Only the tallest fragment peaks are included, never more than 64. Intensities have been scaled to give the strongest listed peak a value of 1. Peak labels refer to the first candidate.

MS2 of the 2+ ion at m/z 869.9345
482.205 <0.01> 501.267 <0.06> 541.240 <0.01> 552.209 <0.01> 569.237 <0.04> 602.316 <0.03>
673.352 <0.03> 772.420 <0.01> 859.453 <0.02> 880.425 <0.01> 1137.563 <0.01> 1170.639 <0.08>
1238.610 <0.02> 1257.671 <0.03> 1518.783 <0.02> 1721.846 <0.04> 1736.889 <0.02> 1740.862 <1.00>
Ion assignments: 482.205 b(4) | 501.267 y(4) | 541.240 a(5) | 552.209 b(5)-NH3 | 569.237 b(5) | 602.316 y(5) | 673.352 y(6) | 772.420 y(7) | 859.453 y(8) | 880.425 b(7) | 1137.563 b(10) | 1170.639 y(10) | 1238.610 b(11) | 1257.671 y(11) | 1518.783 y(13)
Assignment: GYNFSPK(hib)SVATPEQK, probability 0.85
Mods: hydroxyisobutyrylation on K7 | Monoisotopic mass: 1737.8574 Da | Mass error: -1.7 ppm | Cleavages seen: 8 of 14 | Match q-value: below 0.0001 | Observed mass: 1737.854 Da | Residues whose order the peaks leave open: G1-Y2, N3-F4, P6-K7, P12-K15

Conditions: Source species: Mus musculus. Experimental condition: material: kidney. Protein digestion was performed with trypsin. The instrument used was timsTOF Pro. Peaks come from MaxQuant's processed lists, in which most multiply charged fragments are given as 1+.